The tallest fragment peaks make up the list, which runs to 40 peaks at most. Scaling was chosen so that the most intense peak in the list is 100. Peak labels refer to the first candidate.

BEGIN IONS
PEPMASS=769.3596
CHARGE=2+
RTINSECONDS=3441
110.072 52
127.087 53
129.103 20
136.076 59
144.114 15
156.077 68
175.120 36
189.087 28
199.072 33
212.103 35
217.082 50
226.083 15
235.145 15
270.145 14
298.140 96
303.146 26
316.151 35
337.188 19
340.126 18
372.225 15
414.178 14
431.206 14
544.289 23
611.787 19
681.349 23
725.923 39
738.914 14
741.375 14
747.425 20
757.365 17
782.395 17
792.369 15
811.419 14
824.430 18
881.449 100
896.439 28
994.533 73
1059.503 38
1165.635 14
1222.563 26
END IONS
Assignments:
- 156.077: y1 +H
- 303.146: y2 +F
- 431.206: y3 +Q
- 544.289: y4 +L
- 681.349: y5 +H
- 782.395: y6 +T
- 896.439: y7 +N
- 1059.503: y8 +Y
- 1222.563: y9 +Y
- 611.787: y9++
- 217.082: b2 +DT
- 316.151: b3 +V
- 414.178: y3-NH3
- 199.072: b2-H2O
- 298.140: b3-H2O
- 189.087: a2
- 110.072: Imm-H
- 136.076: Imm-Y
First choice: DTVYYNTHLQFH
Reliability: 0.50
Other possibilities: DTVYYNTHIQFH (0.50)
The sequence fits with Ile and with Leu.

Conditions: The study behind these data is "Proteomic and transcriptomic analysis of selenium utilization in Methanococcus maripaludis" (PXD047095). The sample was sourced from Methanococcus maripaludis. The sample: strain: JJ (DSM 2067); genome: CP026606; material: cells; medium: McSe medium. Digestion was done with trypsin. Run on Q Exactive, fragmented with HCD.